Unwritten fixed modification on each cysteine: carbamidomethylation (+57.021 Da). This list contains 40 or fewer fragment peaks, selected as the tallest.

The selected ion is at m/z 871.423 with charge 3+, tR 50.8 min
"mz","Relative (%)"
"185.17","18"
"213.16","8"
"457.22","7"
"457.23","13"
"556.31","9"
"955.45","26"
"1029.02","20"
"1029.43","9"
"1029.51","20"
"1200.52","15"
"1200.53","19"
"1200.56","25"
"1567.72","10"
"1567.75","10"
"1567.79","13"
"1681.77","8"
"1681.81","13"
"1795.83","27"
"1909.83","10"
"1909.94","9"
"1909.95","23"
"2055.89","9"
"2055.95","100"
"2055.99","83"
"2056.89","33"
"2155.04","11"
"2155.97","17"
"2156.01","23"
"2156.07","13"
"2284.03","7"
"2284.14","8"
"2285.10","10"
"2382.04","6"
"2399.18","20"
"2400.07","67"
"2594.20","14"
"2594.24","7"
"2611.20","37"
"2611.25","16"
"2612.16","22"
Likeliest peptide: LVDEVFNNNPQESYFVSGQNRR (0.90)
Elemental formula: C113H170N34O38 | Matched intensity: 29% | Cleavages seen: 7 of 21 | Order not shown by the fragments: L1-V2, V5-F6, P10-R22
Peak annotations: 185.17 = a2; 457.23 = b4; 955.45 = y16^2; 1200.56 = y20^2; 1567.75 = y13; 1681.81 = y14; 1795.83 = y15; 2156.01 = y18; 2285.10 = y19; 2382.04 = y20-H2O; 2400.07 = y20

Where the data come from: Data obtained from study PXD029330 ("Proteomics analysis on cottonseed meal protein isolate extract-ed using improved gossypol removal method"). Sample organism: Gossypium hirsutum. The study developed an alkaline extraction with an acidified ethanol gossypol-removal step to make a cottonseed meal protein isolate fit for human food. Label-free shotgun proteomics compared the isolate before and after gossypol removal, with three biological replicates each. Digestibility fractions from an in vitro pepsin and trypsin/chymotrypsin assay were also profiled. Experimental condition: material: cottonseed meal protein isolate; treatment: gossypol removal (phosphoric acid in ethanol). The proteins were cleaved with trypsin. The peptides were measured on TripleTOF 6600.